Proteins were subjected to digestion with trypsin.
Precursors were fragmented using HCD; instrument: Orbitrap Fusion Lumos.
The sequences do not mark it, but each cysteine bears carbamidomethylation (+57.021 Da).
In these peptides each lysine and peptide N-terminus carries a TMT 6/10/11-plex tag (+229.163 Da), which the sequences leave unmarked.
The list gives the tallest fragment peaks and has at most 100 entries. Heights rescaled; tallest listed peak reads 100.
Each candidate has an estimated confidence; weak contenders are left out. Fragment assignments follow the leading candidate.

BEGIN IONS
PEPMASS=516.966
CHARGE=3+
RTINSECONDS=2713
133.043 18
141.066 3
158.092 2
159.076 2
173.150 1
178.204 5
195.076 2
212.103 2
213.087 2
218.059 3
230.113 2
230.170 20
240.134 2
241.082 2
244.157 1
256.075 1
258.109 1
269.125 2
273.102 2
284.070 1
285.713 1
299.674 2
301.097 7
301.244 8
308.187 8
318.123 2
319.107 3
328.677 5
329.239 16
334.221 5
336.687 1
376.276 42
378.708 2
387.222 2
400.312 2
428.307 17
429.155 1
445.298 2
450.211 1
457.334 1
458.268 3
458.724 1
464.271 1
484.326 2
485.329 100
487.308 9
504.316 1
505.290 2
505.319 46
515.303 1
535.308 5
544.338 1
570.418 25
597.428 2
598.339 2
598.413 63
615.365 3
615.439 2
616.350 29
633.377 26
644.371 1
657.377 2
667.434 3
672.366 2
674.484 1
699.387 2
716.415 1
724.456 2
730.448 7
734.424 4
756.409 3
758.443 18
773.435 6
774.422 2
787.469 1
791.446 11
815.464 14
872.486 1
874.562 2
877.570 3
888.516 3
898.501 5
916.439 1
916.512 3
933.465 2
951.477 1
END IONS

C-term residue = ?
Lysine, i.e. K.

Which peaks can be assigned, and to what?
y1 +K at 376.28, y2 +E at 505.32, y3 +Q at 633.38, y4 +T at 734.42, y5 +G at 791.45, y6 +C at 951.48, b1 +V at 329.24, b2 +V at 428.31, b3 +G at 485.33, b4 +I at 598.41, b5 +C at 758.44, b6 +G at 815.46, b7 +T at 916.51, y2-H2O at 487.31, y2-H2O 2+ at 244.16, y3-H2O at 615.37, y3-NH3 at 616.35, y3-H2O 2+ at 308.19, y4-H2O at 716.42, y5-H2O at 773.44, y5-NH3 at 774.42, y5-H2O 2+ at 387.22, y6-H2O at 933.47, b7-H2O at 898.50, a1 at 301.24, a2 at 400.31, a3 at 457.33, a4 at 570.42, a5 at 730.45, a6 at 787.47, a7 at 888.52, internal-GT-H2O at 141.07, internal-GT at 159.08, internal-TQ-H2O at 212.10, internal-CG at 218.06, internal-TQ at 230.11, internal-QE at 258.11, internal-CGT-H2O at 301.10, internal-CGT at 319.11, imm. C(cam) at 133.04, tag ion at 230.17

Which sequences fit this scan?
VVGICGTQEK (near certain, 99%)